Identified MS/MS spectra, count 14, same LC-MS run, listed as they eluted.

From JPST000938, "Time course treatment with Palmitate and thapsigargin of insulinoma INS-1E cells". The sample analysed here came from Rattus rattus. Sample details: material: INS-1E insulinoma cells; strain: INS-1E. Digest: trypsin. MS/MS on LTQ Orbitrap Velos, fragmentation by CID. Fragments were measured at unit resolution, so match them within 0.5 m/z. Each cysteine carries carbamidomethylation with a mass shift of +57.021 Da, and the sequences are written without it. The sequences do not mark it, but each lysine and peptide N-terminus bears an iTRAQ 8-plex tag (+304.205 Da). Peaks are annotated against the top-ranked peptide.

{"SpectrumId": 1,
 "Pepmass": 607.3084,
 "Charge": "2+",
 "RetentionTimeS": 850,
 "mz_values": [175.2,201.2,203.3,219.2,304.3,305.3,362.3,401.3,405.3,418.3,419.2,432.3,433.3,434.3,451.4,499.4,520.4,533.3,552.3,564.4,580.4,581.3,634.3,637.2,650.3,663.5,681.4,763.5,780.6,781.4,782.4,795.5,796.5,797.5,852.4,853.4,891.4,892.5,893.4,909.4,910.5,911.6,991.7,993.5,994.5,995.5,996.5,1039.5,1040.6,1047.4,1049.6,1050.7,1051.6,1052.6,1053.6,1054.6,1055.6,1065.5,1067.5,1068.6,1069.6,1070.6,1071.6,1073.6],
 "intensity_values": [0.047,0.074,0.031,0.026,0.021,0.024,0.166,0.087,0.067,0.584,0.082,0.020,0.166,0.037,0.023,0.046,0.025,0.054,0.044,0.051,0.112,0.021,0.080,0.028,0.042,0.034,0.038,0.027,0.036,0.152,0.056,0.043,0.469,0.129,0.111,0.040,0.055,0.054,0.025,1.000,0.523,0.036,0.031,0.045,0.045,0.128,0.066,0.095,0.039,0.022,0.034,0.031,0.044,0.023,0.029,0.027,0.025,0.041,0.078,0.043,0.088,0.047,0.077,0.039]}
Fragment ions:
- 175.2: y1
- 304.3: y2
- 418.3: y3
- 533.3: y4
- 634.3: y5
- 781.4: y6
- 852.4: y7
- 362.3: b1
- 433.3: b2
- 580.4: b3
- 681.4: b4
- 796.5: b5
- 1039.5: b7
- 401.3: y3-17
- 663.5: b4-18
- 405.3: a2
- 552.3: a3
- 419.2: y3 13C
- 434.3: b2 13C
- 581.3: b3 13C
- 782.4: y6 13C
- 797.5: b5 13C
- 853.4: y7 13C
- 1040.6: b7 13C
Possible sequences:
1. GAFTDNER (prob. 0.99)
Formula: C44[13C]7H80N15[15N]O18 | Calculated monoisotopic mass: 1212.6042 Da | Protein: Presequence protease, mitochondrial (Pitrm1, A0A0G2K6D5) | Location: 207-214 | Precursor neutral mass: 1212.602 Da | Order taken from the database: none

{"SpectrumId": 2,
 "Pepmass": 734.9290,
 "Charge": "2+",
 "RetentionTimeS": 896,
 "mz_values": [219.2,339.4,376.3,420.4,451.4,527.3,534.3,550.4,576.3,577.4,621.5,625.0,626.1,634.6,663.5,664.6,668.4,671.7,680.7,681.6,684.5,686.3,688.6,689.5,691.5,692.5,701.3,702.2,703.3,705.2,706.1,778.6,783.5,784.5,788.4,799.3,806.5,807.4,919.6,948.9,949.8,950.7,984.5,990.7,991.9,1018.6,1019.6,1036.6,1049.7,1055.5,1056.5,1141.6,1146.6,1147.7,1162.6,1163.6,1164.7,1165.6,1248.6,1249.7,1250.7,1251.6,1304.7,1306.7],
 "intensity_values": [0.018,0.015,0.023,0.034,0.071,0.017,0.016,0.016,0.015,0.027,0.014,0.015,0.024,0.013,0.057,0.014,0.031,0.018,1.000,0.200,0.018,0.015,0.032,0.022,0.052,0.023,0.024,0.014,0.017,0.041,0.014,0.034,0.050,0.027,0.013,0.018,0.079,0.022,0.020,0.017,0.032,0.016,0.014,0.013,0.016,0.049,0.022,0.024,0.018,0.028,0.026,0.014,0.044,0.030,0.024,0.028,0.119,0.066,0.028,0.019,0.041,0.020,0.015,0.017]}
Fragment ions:
- 451.4: y1
- 550.4: y2
- 778.6: y4
- 420.4: b1
- 691.5: b3
- 806.5: b4
- 919.6: b5
- 1018.6: b6
- 692.5: b3 13C
- 807.4: b4 13C
- 1019.6: b6 13C
Possible sequences:
1. DRDDIVK (prob. 0.90)
Formula: C49[13C]14H109N17[15N]2O20 | Calculated monoisotopic mass: 1467.8507 Da | Protein: Plasma membrane calcium-transporting ATPase 1 (Atp2b1, P11505) | Location: 628-634 | Precursor neutral mass: 1467.843 Da | Order taken from the database: R2-D3

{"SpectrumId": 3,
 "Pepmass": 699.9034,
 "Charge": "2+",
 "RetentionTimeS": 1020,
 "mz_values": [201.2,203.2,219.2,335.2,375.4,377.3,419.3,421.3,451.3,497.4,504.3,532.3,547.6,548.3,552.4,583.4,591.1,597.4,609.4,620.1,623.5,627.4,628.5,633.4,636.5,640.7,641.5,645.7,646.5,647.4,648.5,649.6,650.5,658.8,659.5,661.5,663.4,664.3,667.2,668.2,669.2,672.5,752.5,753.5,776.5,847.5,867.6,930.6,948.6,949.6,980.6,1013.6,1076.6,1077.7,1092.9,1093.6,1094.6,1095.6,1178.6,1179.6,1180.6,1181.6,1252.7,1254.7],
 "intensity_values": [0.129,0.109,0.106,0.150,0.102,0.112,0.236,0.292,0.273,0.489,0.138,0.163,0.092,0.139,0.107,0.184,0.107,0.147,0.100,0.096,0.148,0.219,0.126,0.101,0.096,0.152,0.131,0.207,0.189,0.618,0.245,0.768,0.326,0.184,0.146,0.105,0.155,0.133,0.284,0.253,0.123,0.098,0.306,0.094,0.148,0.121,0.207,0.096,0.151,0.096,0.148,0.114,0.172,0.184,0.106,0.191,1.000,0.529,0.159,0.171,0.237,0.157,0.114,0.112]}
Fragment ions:
- 451.3: y1
- 552.4: y2
- 623.5: y3
- 752.5: y4
- 867.6: y5
- 980.6: y6
- 419.3: b1
- 532.3: b2
- 647.4: b3
- 776.5: b4
- 847.5: b5
- 948.6: b6
- 930.6: b6-18
- 504.3: a2
- 648.5: b3 13C
- 753.5: y4 13C
- 949.6: b6 13C
Possible sequences:
1. NIDEATK (prob. 0.99)
Formula: C46[13C]14H103N15[15N]2O20 | Calculated monoisotopic mass: 1397.7976 Da | Protein: Glycylpeptide N-tetradecanoyltransferase (Nmt2, A0A8I5ZLL5) | Location: 141-147 | Precursor neutral mass: 1397.792 Da | Order taken from the database: none

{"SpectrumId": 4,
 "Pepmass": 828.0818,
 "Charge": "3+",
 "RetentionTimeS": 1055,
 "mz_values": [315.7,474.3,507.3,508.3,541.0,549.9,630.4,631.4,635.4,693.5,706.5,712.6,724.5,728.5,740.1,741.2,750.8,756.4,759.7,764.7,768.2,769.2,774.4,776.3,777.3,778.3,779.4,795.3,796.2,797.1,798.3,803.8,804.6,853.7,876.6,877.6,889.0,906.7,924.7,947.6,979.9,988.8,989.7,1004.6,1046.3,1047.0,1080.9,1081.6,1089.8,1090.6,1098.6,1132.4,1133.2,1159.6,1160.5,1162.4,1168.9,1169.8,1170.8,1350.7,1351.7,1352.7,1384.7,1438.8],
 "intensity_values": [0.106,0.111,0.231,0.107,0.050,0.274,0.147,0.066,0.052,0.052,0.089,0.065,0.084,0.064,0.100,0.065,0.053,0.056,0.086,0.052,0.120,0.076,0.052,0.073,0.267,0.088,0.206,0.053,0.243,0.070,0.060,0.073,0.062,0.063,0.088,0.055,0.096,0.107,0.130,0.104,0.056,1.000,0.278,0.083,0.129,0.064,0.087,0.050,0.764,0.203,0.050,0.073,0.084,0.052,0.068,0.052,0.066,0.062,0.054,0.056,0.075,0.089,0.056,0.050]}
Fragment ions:
- 474.3: y6
- 630.4: y7
- 315.7: y7^2
- 1098.6: y13
- 549.9: y13^2
- 740.1: y17^2
- 768.2: y18^2
- 803.8: y19^2
- 853.7: y20^2
- 889.0: y21^2
- 924.7: y22^2
- 988.8: y24^2
- 1046.3: y25^2
- 507.3: b2
- 635.4: b4
- 706.5: b5
- 777.3: b6
- 876.6: b7
- 947.6: b8
- 1004.6: b9
- 1384.7: b13
- 728.5: y8-17
- 1081.6: y13-17
- 712.6: b14-18^2
- 508.3: b2 13C
- 631.4: y7 13C
- 778.3: b6 13C
- 877.6: b7 13C
Possible sequences:
1. SDGAAAVAGPGPEGPAGADRGGAGGR (prob. 0.90)
Formula: C94[13C]7H164N35[15N]O37 | Calculated monoisotopic mass: 2481.2263 Da | Protein: XK-related protein 7 (Xkr7, Q5GH56) | Location: 5-30 | Precursor neutral mass: 2481.224 Da | Order taken from the database: G3-A4, P10-E13, G14-D19, G21-R26

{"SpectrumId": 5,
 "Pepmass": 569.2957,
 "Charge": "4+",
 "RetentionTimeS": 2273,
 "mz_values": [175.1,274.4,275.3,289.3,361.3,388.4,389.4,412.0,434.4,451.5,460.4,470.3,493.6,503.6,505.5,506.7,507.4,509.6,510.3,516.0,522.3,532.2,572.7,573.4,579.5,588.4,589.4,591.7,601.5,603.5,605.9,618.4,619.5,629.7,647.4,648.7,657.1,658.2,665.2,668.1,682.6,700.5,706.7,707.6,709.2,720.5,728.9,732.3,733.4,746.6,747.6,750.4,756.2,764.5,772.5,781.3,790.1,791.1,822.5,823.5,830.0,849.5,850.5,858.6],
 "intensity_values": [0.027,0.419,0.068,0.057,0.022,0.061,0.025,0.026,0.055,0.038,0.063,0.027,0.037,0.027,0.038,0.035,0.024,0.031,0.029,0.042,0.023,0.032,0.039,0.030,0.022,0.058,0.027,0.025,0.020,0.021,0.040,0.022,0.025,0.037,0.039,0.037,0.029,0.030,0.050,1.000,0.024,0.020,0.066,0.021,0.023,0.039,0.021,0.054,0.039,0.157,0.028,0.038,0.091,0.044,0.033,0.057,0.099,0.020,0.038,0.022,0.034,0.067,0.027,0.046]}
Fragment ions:
- 175.1: y1
- 274.4: y2
- 460.4: y4
- 756.2: y13^2
- 434.4: b1
- 764.5: b5
- 746.6: b11^2
- 790.1: b12^2
- 668.1: b16^3
- 647.4: b4-18
Possible sequences:
1. ESGSVVVDREESHVADVR (prob. 0.99)
Formula: C87[13C]7H156N29[15N]O35 | Calculated monoisotopic mass: 2273.1555 Da | Precursor neutral mass: 2273.154 Da | Order taken from the database: S2-V5, V6-E11, H13-V14, A15-D16

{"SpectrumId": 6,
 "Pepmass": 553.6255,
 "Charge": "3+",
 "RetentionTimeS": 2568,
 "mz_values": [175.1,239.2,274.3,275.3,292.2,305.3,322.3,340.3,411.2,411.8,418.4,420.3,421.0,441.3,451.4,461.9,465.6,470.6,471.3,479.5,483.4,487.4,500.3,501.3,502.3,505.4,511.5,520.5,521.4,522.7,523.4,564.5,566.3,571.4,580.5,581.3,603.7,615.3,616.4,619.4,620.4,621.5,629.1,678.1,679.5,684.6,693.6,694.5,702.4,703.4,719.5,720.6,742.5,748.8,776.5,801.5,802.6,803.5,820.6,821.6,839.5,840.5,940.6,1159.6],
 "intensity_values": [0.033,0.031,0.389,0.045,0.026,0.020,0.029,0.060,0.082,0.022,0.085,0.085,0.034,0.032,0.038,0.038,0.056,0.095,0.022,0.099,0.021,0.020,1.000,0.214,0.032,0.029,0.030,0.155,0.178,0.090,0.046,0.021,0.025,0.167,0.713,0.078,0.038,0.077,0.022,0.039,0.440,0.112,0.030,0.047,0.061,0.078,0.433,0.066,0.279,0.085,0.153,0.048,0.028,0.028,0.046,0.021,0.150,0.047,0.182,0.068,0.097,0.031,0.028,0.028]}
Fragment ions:
- 175.1: y1
- 274.3: y2
- 500.3: y4
- 615.3: y5
- 702.4: y6
- 839.5: y7
- 420.3: y7^2
- 940.6: y8
- 520.5: y9^2
- 418.4: b1
- 505.4: b2
- 620.4: b3
- 719.5: b4
- 820.6: b5
- 479.5: b6^2
- 522.7: b7^2
- 1159.6: b8
- 580.5: b8^2
- 629.1: b9^2
- 693.6: b10^2
- 483.4: y4-17
- 487.4: b2-18
- 802.6: b5-18
- 571.4: b8-18^2
- 411.2: y7-18^2 or b5^2
- 470.6: b6-18^2 or y8^2
- 501.3: y4 13C
- 616.4: y5 13C
- 703.4: y6 13C
- 720.6: b4 13C
- 803.5: b5-18 13C
- 821.6: b5 13C
- 840.5: y7 13C
Possible sequences:
1. LSDVTHSDPEVR (prob. 0.99)
Formula: C63[13C]7H115N20[15N]O25 | Calculated monoisotopic mass: 1657.8578 Da | Precursor neutral mass: 1657.855 Da | Order taken from the database: none

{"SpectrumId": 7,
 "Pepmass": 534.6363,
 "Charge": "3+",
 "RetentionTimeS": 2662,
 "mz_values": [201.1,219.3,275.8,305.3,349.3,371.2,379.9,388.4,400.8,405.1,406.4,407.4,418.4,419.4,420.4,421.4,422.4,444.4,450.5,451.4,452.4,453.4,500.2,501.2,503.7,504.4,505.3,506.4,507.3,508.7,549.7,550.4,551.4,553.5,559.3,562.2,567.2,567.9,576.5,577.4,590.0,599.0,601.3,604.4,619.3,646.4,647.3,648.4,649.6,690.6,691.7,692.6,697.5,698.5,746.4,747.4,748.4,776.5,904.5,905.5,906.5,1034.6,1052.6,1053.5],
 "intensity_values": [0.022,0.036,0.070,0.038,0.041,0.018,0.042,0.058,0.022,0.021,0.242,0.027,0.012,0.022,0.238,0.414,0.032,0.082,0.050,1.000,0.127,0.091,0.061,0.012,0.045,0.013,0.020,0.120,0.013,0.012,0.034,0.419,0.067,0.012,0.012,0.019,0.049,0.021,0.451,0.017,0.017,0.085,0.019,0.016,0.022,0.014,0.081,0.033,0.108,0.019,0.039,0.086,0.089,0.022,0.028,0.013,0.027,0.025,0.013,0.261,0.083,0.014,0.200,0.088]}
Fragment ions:
- 451.4: y1
- 550.4: y2
- 275.8: y2^2
- 697.5: y3
- 349.3: y3^2
- 599.0: y8^2
- 406.4: b1
- 776.5: b5
- 905.5: b6
- 1052.6: b7
- 379.9: b5-18^2
- 444.4: b6-18^2
- 576.5: a3 or b8^2
- 407.4: b1 13C
- 452.4: y1 13C
- 551.4: y2 13C
- 698.5: y3 13C
- 906.5: b6 13C
- 1053.5: b7 13C
Possible sequences:
1. TPTGDEFVK (prob. 0.99)
Formula: C58[13C]14H116N16[15N]2O22 | Calculated monoisotopic mass: 1600.8922 Da | Protein: DNA polymerase delta catalytic subunit (Pold1, O54747) | Location: 636-644 | Precursor neutral mass: 1600.887 Da | Order taken from the database: P2-D5

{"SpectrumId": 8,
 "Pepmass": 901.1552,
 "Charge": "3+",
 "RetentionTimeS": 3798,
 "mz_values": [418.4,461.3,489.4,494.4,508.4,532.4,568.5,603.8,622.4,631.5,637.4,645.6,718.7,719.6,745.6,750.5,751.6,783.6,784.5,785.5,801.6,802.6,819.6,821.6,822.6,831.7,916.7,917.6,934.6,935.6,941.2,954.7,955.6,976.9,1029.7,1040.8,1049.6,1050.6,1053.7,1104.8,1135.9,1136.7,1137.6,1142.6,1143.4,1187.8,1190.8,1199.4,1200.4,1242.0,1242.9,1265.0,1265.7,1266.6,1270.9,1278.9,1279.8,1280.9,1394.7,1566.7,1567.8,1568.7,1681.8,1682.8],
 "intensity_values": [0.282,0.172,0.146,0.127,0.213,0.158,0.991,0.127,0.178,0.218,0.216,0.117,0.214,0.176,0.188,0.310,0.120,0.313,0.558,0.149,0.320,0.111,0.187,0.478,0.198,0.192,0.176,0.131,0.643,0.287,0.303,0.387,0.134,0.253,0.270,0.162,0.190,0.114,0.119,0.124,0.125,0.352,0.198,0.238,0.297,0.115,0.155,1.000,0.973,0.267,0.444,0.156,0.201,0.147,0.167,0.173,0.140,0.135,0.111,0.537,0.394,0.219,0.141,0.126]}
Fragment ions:
- 494.4: y4
- 622.4: y5
- 750.5: y6
- 821.6: y7
- 934.6: y8
- 1049.6: y9
- 1136.7: y10
- 1265.7: y11
- 1394.7: y12
- 1566.7: y14
- 1681.8: y15
- 1142.6: y18^2
- 418.4: b1
- 489.4: b2
- 1135.9: b5
- 568.5: b5^2
- 783.6: b9^2
- 941.2: b12^2
- 976.9: b13^2
- 1040.8: b14^2
- 1104.8: b15^2
- 751.6: y6 13C
- 822.6: y7 13C
- 935.6: y8 13C
- 1050.6: y9 13C
- 1137.6: y10 13C
- 1266.6: y11 13C
- 1567.8: y14 13C
- 1682.8: y15 13C
Possible sequences:
1. LAKVDATEESDLAQQYGVR (prob. 0.99)
Formula: C103[13C]14H193N31[15N]2O39 | Calculated monoisotopic mass: 2700.4544 Da | Protein: Protein disulfide-isomerase (P4hb, P04785) | Location: 81-99 | Precursor neutral mass: 2700.444 Da | Order taken from the database: K3-V4, A6-T7, Y16-R19

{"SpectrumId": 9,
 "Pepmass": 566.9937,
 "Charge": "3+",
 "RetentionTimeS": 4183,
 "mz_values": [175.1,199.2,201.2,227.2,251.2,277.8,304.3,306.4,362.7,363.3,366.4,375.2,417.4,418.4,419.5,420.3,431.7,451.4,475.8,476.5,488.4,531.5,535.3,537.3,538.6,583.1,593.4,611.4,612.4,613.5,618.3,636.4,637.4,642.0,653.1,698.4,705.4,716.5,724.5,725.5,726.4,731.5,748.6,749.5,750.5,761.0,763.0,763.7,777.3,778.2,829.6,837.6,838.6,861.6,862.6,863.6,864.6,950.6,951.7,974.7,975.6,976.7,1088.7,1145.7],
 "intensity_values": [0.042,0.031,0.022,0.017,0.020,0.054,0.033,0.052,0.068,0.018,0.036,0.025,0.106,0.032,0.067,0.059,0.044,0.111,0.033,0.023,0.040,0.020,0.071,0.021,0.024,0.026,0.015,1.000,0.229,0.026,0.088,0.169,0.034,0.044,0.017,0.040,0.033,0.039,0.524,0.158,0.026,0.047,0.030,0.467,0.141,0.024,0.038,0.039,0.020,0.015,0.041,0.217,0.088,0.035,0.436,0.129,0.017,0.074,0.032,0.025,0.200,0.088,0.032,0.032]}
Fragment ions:
- 175.1: y1
- 304.3: y2
- 417.4: y3
- 277.8: y4^2
- 611.4: y5
- 306.4: y5^2
- 724.5: y6
- 837.6: y7
- 419.5: y7^2
- 950.6: y8
- 475.8: y8^2
- 583.1: y10^2
- 535.3: b2
- 636.4: b3
- 749.5: b4
- 862.6: b5
- 975.6: b6
- 488.4: b6^2
- 1088.7: b7
- 1145.7: b8
- 642.0: b9^2
- 698.4: b10^2
- 763.0: b11^2
- 618.3: b3-18
- 731.5: b4-18
- 418.4: y3 13C
- 612.4: y5 13C
- 637.4: b3 13C
- 725.5: y6 13C
- 750.5: b4 13C
- 838.6: y7 13C
- 863.6: b5 13C
- 951.7: y8 13C
- 976.7: b6 13C
Possible sequences:
1. DDTLLLIGHLER (prob. 0.99)
Formula: C68[13C]7H127N20[15N]O23 | Calculated monoisotopic mass: 1697.9619 Da | Protein: Nucleoporin 205 (Nup205, A0A8I5ZJ67) | Location: 285-296 | Precursor neutral mass: 1697.959 Da | Order taken from the database: D1-D2

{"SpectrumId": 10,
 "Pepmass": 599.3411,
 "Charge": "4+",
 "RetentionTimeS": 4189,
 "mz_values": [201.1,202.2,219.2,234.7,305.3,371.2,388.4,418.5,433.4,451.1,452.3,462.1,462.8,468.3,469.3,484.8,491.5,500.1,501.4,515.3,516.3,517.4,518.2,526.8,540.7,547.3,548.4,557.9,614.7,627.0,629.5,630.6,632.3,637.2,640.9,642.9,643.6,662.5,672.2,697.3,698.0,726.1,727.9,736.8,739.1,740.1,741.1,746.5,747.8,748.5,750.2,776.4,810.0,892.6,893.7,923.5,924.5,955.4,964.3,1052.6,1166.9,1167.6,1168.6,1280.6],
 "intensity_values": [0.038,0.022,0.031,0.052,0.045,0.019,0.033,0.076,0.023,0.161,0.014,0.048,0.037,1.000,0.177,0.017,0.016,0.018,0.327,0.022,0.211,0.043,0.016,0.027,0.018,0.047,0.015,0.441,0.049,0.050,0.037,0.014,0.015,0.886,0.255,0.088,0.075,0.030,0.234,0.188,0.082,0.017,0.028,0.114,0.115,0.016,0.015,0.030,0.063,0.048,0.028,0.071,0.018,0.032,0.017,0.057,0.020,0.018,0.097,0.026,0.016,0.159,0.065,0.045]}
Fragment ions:
- 371.2: y3
- 468.3: y4
- 234.7: y4^2
- 451.1: y5^2
- 501.4: y6^2
- 557.9: y7^2
- 614.7: y8^2
- 672.2: y9^2
- 736.8: y10^2
- 547.3: b2
- 776.4: b4
- 923.5: b5
- 1167.6: b7
- 1280.6: b8
- 640.9: b8^2
- 697.3: b9^2
- 964.3: b11^2
- 739.1: b10-18^2
- 469.3: y4 13C
- 548.4: b2 13C
- 1168.6: b7 13C
Possible sequences:
1. IEDNFEDIITKPPVR (prob. 0.99)
Formula: C94[13C]14H176N26[15N]2O32 | Calculated monoisotopic mass: 2393.3416 Da | Protein: Cytoplasmic dynein 1 light intermediate chain 1 (Dync1li1, Q9QXU8) | Location: 345-359 | Precursor neutral mass: 2393.335 Da | Order taken from the database: I1-E2, D3-N4, P13-R15

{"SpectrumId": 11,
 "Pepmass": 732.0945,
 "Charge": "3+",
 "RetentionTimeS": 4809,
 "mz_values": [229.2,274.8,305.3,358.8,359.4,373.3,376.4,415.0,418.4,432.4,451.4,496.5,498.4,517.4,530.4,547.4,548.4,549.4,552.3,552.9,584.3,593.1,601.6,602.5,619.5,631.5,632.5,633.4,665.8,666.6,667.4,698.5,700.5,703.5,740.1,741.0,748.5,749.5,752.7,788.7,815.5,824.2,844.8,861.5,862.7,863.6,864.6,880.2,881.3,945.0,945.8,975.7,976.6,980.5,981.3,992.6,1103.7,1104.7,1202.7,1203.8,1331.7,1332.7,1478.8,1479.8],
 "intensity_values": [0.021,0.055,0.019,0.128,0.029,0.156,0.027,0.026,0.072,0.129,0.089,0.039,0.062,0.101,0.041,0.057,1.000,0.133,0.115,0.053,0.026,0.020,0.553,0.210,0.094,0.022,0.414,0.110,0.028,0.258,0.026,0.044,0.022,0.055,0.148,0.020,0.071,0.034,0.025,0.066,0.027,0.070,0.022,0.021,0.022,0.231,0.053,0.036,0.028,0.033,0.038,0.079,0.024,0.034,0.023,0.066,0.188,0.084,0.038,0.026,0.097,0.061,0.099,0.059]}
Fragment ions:
- 451.4: y1
- 548.4: y2
- 274.8: y2^2
- 619.5: y3
- 358.8: y4^2
- 863.6: y5
- 432.4: y5^2
- 992.6: y6
- 418.4: b1
- 517.4: b2
- 632.5: b3
- 975.7: b6
- 1103.7: b7
- 552.3: b7^2
- 1202.7: b8
- 1331.7: b9
- 666.6: b9^2
- 1478.8: b10
- 740.1: b10^2
- 788.7: b11^2
- 824.2: b12^2
- 530.4: y2-18
- 698.5: y4-18
- 593.1: b8-18^2
- 703.5: a4
- 601.6: b8^2 or y8-18^2
- 549.4: y2 13C
- 633.4: b3 13C
- 864.6: y5 13C
- 976.6: b6 13C
- 1104.7: b7 13C
- 1203.8: b8 13C
- 1332.7: b9 13C
- 1479.8: b10 13C
Possible sequences:
1. LVDVPFQVEFPAPK (prob. 0.99)
Formula: C91[13C]14H164N22[15N]2O26 | Calculated monoisotopic mass: 2193.2659 Da | Precursor neutral mass: 2193.262 Da | Order taken from the database: V4-F6

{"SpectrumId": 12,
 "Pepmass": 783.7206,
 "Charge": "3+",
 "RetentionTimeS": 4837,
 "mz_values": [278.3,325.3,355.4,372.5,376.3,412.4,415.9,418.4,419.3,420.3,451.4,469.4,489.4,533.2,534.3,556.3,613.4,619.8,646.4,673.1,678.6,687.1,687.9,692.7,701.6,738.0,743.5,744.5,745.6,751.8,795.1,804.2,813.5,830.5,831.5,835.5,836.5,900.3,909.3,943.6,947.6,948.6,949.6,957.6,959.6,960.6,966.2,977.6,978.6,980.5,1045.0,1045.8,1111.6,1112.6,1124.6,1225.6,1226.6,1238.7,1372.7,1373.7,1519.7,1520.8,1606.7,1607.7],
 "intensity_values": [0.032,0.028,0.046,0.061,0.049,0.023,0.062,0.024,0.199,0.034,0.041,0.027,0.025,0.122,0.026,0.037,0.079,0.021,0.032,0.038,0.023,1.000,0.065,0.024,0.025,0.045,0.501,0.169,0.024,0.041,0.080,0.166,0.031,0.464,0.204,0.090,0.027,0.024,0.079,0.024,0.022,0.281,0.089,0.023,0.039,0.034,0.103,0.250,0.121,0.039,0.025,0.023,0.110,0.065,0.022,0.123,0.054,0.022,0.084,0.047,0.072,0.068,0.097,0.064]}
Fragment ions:
- 419.3: y3
- 533.2: y4
- 646.4: y5
- 743.5: y6
- 372.5: y6^2
- 830.5: y7
- 415.9: y7^2
- 977.6: y8
- 489.4: y8^2
- 1124.6: y9
- 1238.7: y10
- 619.8: y10^2
- 701.6: y11^2
- 376.3: b1
- 835.5: b5
- 948.6: b6
- 1111.6: b7
- 1225.6: b8
- 613.4: b8^2
- 1372.7: b9
- 687.1: b9^2
- 1519.7: b10
- 1606.7: b11
- 804.2: b11^2
- 966.2: b14^2
- 813.5: y7-17
- 959.6: y8-18
- 795.1: b11-18^2
- 420.3: y3 13C
- 534.3: y4 13C
- 744.5: y6 13C
- 831.5: y7 13C
- 836.5: b5 13C
- 949.6: b6 13C
- 978.6: y8 13C
- 1112.6: b7 13C
- 1226.6: b8 13C
- 1373.7: b9 13C
- 1520.8: b10 13C
- 1607.7: b11 13C
Possible sequences:
1. ATENDIYNFFSPLNPM[Oxidation]R (prob. 0.99)
Formula: C98[13C]7H157N26[15N]O32S | Calculated monoisotopic mass: 2348.1414 Da | Protein: Heterogeneous nuclear ribonucleoprotein H2 (Hnrnph2, Q6AY09) | Location: 300-316 | Precursor neutral mass: 2348.140 Da | Order taken from the database: T2-D5, P15-R17

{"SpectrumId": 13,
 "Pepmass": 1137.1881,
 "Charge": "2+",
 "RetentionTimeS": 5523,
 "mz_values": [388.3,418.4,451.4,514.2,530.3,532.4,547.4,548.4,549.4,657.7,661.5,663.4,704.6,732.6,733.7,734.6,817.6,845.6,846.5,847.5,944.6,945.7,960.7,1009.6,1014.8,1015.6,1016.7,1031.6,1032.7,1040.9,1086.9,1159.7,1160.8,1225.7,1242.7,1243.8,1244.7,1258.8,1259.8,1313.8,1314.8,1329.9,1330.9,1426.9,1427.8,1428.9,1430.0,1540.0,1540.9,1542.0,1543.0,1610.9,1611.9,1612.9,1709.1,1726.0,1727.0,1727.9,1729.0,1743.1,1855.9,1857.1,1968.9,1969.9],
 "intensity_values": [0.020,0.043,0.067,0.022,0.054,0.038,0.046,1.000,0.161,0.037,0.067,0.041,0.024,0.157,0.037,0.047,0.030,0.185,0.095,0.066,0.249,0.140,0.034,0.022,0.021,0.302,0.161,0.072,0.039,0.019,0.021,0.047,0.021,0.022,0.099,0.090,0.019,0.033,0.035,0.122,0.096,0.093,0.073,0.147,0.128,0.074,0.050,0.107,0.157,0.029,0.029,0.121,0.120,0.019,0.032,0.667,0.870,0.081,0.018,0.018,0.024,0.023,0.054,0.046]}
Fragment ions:
- 451.4: y1
- 548.4: y2
- 663.4: y3
- 734.6: y4
- 847.5: y5
- 960.7: y6
- 1031.6: y7
- 1159.7: y8
- 1258.8: y9
- 1329.9: y10
- 418.4: b1
- 532.4: b2
- 661.5: b3
- 732.6: b4
- 845.6: b5
- 944.6: b6
- 1015.6: b7
- 1242.7: b9
- 1313.8: b10
- 1426.9: b11
- 1540.0: b12
- 1610.9: b13
- 1726.0: b14
- 530.3: y2-18
- 1014.8: y7-17
- 514.2: b2-18
- 1225.7: b9-17
- 1709.1: b14-17
- 817.6: a5
- 549.4: y2 13C
- 733.7: b4 13C
- 846.5: b5 13C
- 945.7: b6 13C
- 1016.7: b7 13C
- 1032.7: y7 13C
- 1160.8: y8 13C
- 1243.8: b9 13C
- 1314.8: b10 13C
- 1330.9: y10 13C
- 1427.8: b11 13C
- 1611.9: b13 13C
- 1727.0: b14 13C
Possible sequences:
1. INEAIVAVQAIIADPK (prob. 0.99)
Formula: C89[13C]14H177N25[15N]2O29 | Calculated monoisotopic mass: 2272.3616 Da | Precursor neutral mass: 2272.362 Da | Order taken from the database: none

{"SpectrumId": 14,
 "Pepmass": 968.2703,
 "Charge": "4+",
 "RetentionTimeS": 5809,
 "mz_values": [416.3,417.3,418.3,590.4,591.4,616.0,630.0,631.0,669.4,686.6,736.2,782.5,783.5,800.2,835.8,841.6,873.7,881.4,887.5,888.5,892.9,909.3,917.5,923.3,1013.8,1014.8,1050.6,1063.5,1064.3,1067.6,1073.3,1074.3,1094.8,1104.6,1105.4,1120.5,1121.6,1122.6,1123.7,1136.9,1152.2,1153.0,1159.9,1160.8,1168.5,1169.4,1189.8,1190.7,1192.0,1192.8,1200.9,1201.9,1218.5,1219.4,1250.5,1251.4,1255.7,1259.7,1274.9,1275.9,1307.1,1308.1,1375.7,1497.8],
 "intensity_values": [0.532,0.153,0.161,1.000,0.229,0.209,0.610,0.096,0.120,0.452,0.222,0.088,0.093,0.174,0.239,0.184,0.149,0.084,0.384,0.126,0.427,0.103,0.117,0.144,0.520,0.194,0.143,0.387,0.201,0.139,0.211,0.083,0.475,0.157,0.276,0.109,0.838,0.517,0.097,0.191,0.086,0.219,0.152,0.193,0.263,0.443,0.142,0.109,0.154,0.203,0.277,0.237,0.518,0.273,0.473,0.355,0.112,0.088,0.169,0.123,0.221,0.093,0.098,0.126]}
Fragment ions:
- 416.3: y4
- 892.9: y16^2
- 1013.8: y18^2
- 1063.5: y19^2
- 1136.9: y20^2
- 1200.9: y21^2
- 1250.5: y22^2
- 1307.1: y23^2
- 1375.7: y24^2
- 917.5: y24^3
- 418.3: b1
- 590.4: b3
- 887.5: b6
- 1050.6: b7
- 1121.6: b8
- 630.0: b9^2
- 686.6: b10^2
- 736.2: b11^2
- 873.7: b13^2
- 923.3: b14^2
- 782.5: y7-18
- 783.5: y7-17
- 669.4: b4-18
- 800.2: b12^2 or y7
- 417.3: y4 13C
- 591.4: b3 13C
- 888.5: b6 13C
- 1122.6: b8 13C
Possible sequences:
1. LGDPAEYAHLVQM[Oxidation]VIENPFLNGEVIRLDGAIR (prob. 0.90)
Formula: C166[13C]7H277N46[15N]O51S | Calculated monoisotopic mass: 3869.0452 Da | Protein: 3-hydroxyacyl-CoA dehydrogenase type-2 (Hsd17b10, O70351) | Location: 227-258 | Precursor neutral mass: 3869.052 Da | Order taken from the database: G2-D3, P4-E6, I15-E16, N17-D28, G29-R32